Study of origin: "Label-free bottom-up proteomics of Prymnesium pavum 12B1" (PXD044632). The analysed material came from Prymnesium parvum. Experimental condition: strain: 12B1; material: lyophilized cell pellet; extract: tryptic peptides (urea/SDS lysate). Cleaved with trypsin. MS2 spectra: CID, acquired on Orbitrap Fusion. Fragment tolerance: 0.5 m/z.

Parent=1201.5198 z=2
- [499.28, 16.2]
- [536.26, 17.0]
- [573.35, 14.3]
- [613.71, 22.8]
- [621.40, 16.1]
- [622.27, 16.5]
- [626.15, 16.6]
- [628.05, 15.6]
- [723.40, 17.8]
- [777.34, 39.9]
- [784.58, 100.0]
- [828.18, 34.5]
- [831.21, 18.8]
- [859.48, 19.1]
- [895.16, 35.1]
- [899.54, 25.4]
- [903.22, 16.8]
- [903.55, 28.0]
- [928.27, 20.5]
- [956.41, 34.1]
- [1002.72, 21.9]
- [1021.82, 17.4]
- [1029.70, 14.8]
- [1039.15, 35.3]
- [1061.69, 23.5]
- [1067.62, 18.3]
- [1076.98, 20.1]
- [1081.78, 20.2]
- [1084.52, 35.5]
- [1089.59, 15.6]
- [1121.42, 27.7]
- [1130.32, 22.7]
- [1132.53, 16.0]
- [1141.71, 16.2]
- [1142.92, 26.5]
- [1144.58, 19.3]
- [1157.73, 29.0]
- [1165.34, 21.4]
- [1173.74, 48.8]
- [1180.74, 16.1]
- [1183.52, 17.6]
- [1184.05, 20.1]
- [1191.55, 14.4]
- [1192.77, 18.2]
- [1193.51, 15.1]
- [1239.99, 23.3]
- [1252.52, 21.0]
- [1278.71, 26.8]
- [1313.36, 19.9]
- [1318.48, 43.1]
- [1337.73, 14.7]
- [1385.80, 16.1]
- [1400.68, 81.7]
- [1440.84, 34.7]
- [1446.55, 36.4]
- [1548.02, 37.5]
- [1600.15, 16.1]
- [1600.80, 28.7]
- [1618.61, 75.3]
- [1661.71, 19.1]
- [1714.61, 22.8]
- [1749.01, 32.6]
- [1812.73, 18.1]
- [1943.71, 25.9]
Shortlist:
1) NTSSYTSNFSDNQGDPNNQALK: 0.99
Mods: none; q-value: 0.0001; Source protein: EIF-4F 25 kDa subunit (AB1Y20_014559, A0AB34ICD2); Residues: 177-198; Taxon: Prymnesium parvum; Observed mass: 2401.025 Da
Identified fragments: b5-NH3 at 536.26 | y5 at 573.35 | a6 at 626.15 | b7-H2O at 723.40 | y7 at 784.58 | y8 at 899.54 | y9 at 956.41 | y10 at 1084.52 | b10 at 1089.59 | y21^2+ at 1144.58 | precursor-H2O^2+ at 1192.77 | y12 at 1313.36 | b12 at 1318.48 | y13 at 1400.68 | b13 at 1446.55 | y14 at 1548.02 | b15 at 1618.61 | y15 at 1661.71 | y16 at 1749.01 | b17-NH3 at 1812.73 | b18 at 1943.71